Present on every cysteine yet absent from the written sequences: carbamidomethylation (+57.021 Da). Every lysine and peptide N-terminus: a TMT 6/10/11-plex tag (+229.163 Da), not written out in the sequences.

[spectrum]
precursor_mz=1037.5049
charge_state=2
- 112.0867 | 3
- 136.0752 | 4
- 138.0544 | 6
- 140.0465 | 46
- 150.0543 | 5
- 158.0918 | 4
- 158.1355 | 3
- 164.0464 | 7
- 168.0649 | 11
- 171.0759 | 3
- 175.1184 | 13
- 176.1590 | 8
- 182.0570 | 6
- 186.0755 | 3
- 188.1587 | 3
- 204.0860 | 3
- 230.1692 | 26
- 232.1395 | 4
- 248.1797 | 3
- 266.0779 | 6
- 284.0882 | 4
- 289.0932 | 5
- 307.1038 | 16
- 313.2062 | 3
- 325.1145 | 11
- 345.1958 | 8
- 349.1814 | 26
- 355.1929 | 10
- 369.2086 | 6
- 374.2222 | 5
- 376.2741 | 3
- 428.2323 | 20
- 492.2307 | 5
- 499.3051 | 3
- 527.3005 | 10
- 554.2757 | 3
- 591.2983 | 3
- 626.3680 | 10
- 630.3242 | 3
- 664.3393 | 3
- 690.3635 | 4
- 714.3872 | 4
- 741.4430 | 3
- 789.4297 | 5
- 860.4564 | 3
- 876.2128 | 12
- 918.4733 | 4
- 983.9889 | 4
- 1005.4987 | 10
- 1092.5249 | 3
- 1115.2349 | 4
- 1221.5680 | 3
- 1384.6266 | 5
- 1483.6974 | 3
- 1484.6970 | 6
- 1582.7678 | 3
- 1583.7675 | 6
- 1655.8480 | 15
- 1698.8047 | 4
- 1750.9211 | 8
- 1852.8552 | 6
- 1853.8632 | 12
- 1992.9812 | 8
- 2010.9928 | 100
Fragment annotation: 112.0867 (Imm-R-NH3); 136.0752 (Imm-Y); 158.0918 (y(1)-NH3); 175.1184 (y(1)); 230.1692 (whole tag); 349.1814 (y(3)); 428.2323 (b(2)-CH4SO); 492.2307 (b(2)); 527.3005 (b(3)-CH4SO); 591.2983 (b(3)); 626.3680 (b(4)-CH4SO); 630.3242 (y(6)-H2O); 690.3635 (b(4)); 789.4297 (b(5)-CH4SO); 918.4733 (b(6)-CH4SO); 1005.4987 (precursor-CH4SO^2); 1092.5249 (y(10)); 1221.5680 (y(11)); 1384.6266 (y(12)); 1483.6974 (y(13)); 1582.7678 (y(14))
Likeliest peptide: M[Oxidation]DVVYETQTNIADSSR - fairly confident
Modified residues: oxidation on M1
Chemical formula: C83[13C]4H141N22[15N]O33S
Precursor error: +3.1 ppm
From protein: Band 7 domain-containing protein (NEMVEDRAFT_v1g189130, A7SF43)
Organism: Nematostella vectensis
Observed mass: 2072.995 Da

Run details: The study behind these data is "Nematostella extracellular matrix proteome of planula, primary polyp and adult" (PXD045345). Sample: Nematostella vectensis. Experimental condition: material: decellularized mesoglea (extracellular matrix). The digest was prepared with trypsin. These spectra were measured on Q Exactive.